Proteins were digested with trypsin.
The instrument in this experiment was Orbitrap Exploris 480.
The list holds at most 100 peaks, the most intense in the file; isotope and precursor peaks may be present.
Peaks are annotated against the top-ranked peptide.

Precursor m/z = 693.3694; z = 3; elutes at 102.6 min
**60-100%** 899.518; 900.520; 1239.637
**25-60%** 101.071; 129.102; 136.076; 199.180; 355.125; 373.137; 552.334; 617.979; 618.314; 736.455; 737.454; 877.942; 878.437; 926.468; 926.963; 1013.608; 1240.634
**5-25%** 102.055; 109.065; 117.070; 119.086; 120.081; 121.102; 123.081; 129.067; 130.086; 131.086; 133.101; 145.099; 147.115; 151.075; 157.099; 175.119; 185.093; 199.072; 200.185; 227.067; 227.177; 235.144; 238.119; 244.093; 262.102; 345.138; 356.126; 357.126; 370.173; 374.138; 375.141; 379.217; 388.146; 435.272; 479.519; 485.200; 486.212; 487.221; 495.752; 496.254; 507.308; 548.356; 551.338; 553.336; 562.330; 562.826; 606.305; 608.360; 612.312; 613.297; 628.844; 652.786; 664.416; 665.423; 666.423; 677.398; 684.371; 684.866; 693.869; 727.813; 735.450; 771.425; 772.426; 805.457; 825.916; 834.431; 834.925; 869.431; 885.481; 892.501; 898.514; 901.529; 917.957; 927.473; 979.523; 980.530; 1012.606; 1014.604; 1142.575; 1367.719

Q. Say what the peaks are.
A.
101.071  Imm-Q
102.055  Imm-E
120.081  Imm-F
136.076  Imm-Y
175.119  y1
199.180  a2
200.185  a2 M+1
227.177  b2
345.138  internal SQE
370.173  internal PSAN
388.146  internal SAND
435.272  y3
485.200  internal PSAND
548.356  y4
613.297  internal PSANDK
617.979  y16+++
618.314  y16+++ M+1
677.398  y5
684.371  y11++
684.866  y11++ M+1
805.457  y6
825.916  y14-NH3++
834.431  y14++
834.925  y14++ M+1
869.431  y15-NH3++
877.942  y15++
878.437  y15++ M+1
917.957  y16-NH3++
926.468  y16++
926.963  y16++ M+1
927.473  y16++ M+2
979.523  y8
980.530  y8 M+1
1239.637  y10
1240.634  y10 M+1

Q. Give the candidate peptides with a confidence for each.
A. LIPSANDKPYSSQELFLR
Confidence: secure, 99%
Next best: none